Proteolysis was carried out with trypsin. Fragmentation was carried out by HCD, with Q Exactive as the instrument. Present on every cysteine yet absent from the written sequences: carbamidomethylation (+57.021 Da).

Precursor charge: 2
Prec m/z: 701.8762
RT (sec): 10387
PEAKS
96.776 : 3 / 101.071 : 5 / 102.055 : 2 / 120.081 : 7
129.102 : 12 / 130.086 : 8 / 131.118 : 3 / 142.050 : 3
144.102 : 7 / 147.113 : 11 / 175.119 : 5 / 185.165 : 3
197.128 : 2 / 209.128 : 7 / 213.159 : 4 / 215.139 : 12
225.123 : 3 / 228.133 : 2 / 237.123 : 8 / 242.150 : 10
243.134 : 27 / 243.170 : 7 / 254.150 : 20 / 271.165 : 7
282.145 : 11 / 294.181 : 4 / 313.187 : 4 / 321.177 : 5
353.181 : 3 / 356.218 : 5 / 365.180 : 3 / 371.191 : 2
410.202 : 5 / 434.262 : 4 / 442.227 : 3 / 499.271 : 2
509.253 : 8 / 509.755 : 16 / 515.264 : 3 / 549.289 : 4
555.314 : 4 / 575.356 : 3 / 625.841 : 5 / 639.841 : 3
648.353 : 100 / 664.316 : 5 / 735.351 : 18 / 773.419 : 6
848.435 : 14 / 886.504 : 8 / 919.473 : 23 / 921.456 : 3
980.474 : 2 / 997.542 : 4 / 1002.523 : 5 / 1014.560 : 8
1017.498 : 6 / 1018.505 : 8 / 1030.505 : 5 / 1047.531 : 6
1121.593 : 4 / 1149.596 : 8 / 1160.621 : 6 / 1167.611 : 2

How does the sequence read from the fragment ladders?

The neutral mass of the precursor (m/z 701.8762, 2+) is 1401.738 Da.

y series, read from the C-terminus, starting from water plus a proton (19.018):
y1 147.113: +128.095 = K
y(n) 434.262: +287.149 = maybe M + R; order not shown
y(n) 549.289: +115.027 = D
y(n) 664.316: +115.027 = D
y(n) 735.351: +71.035 = A
y(n) 848.435: +113.084 = L/I
y(n) 919.473: +71.038 = A
y(n) 1047.531: +128.058 = Q
y(n) 1160.621: +113.090 = L/I
Mass difference, last y ion to MH+: 242.12 = maybe E + L/I, or K + N; order not shown

b series from the N-terminal end, starting value H+ (1.007):
b2 243.134: +242.127 = maybe E + L/I, or K + N; order not shown
b3 356.218: +113.084 = L/I
b5 555.314: +199.096 = maybe A + Q; order not shown

Result: [242.127 Da]LQALADD[287.149 Da]K, incomplete where a mass is shown. I and L are not distinguished.

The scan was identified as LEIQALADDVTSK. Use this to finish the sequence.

242.127 Da is LE, whose residues add up to 242.127.
287.149 Da is VTS, whose residues add up to 287.148.
Calculated mass 1401.735 Da; observed 1401.738 Da.

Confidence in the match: 0.99
Interpreted peaks:
mz,ion
147.113,y1
434.262,y4
549.289,y5
664.316,y6
735.351,y7
848.435,y8
919.473,y9
1047.531,y10
1160.621,y11
243.134,b2
356.218,b3
555.314,b5
129.102,y1-H2O
130.086,y1-NH3
1030.505,y10-NH3
515.264,y10-H2O++
225.123,b2-H2O
215.139,a2
313.187,internal IQA
353.181,internal EIQ-H2O
371.191,internal EIQ
442.227,internal EIQA
101.071,immonium Q
102.055,immonium E